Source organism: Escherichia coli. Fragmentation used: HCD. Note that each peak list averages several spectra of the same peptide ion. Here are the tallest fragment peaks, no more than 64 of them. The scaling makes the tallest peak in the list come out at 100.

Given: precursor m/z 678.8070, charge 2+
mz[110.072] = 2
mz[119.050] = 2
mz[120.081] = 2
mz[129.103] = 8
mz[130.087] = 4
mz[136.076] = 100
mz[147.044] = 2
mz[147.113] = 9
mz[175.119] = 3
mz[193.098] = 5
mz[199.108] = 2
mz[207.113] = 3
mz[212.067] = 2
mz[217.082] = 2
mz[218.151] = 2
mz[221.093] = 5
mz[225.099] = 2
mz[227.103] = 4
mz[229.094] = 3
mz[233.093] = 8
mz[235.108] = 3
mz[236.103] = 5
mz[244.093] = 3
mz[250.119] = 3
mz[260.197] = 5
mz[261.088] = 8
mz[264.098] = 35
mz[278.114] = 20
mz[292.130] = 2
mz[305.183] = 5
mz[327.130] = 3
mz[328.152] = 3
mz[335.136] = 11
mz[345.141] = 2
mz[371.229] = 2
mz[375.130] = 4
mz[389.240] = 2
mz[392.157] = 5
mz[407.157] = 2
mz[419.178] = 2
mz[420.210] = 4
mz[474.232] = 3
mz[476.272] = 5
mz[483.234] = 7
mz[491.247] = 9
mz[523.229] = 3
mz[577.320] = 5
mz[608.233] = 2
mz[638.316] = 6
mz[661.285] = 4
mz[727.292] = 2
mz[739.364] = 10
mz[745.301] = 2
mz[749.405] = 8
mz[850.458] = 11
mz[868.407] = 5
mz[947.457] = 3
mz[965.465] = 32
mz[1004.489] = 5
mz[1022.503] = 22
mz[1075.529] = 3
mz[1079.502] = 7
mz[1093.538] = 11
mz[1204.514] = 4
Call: YNNPETFADSAK
Est. probability: 0.99
Modified residues: none | Formula: C59H85N15O22 | Matched intensity: 58% | Bonds covered: 10 of 11 | Order taken from the database: Y1-N2
Peaks accounted for: 120.08 = imm F | 129.10 = y1-H2O | 130.09 = y1-NH3 | 136.08 = imm Y | 147.11 = y1 | 199.11 = internal-PE-CO | 218.15 = y2 | 227.10 = internal-PE | 229.09 = internal-NN | 250.12 = a2 | 261.09 = b2-NH3 | 278.11 = b2 | 305.18 = y3 | 328.15 = internal-PET | 345.14 = internal-ADSA | 375.13 = b3-NH3 | 392.16 = b3 | 420.21 = y4 | 483.23 = y9++ | 491.25 = y5 | 638.32 = y6 | 661.29 = internal-PETFAD | 739.36 = y7 | 868.41 = y8 | 947.46 = y9-H2O | 965.47 = y9 | 1079.50 = y10